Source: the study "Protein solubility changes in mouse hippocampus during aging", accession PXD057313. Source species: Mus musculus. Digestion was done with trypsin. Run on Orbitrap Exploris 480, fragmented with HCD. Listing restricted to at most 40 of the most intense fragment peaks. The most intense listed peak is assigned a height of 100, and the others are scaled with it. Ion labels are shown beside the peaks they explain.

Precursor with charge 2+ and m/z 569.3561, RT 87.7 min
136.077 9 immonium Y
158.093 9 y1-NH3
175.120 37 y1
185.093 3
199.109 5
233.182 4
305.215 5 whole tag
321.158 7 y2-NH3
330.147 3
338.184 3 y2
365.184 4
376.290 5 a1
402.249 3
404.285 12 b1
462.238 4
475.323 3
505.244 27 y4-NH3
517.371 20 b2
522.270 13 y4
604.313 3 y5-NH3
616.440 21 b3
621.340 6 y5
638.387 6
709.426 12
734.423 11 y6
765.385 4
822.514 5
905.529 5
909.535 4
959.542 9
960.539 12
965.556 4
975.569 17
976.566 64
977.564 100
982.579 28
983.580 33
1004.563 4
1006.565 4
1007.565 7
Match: (tmtpro)-VLVPSYR, 0.98
Mods: a TMTpro tag on the N-terminus | Elemental formula: C47[13C]7H89N11[15N]2O13 | Monoisotopic mass: 1136.6878 Da | Mass error: +8.6 ppm | Matched intensity: 35% | Bonds covered: 5 of 6 | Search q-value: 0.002 | Protein match: LIM domain only 7 (Lmo7, A0AAQ4VMW3) | Location: 576-582 | Measured neutral mass: 1136.698 Da